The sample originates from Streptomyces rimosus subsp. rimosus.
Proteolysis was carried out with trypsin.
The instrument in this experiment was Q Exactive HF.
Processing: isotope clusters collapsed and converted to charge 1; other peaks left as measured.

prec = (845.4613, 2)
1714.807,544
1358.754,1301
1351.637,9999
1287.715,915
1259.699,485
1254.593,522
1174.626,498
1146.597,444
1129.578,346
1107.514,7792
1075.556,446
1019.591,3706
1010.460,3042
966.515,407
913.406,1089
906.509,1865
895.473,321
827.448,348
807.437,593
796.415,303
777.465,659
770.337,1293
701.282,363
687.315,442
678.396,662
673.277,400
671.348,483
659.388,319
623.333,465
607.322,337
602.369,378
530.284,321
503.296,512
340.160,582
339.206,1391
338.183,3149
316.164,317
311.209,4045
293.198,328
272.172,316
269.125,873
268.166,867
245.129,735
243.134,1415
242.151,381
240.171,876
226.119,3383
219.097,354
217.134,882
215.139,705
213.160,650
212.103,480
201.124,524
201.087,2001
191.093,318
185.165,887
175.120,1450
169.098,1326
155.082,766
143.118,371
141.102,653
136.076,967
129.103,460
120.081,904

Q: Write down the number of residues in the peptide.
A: 17 amino acid residues.

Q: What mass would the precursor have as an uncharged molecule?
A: It comes to 1688.908 Da, via (m/z − 1.00728) × 2.

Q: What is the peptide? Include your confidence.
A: LVSLGAHVELPNGALEA (confidence 98%)

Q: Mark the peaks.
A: a2+ 185.17, y2-H2O+ 201.09, b2+ 213.16, y2+ 219.10, y7+ 671.35, b7+ 678.40, b8+ 777.47, b9+ 906.51, b10+ 1019.59, b13+ 1287.72, b14+ 1358.75

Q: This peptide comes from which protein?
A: UDP-N-acetylglucosamine 1-carboxyvinyltransferase (murAA2, A0ABY3Z5B0), residues 432 to 448.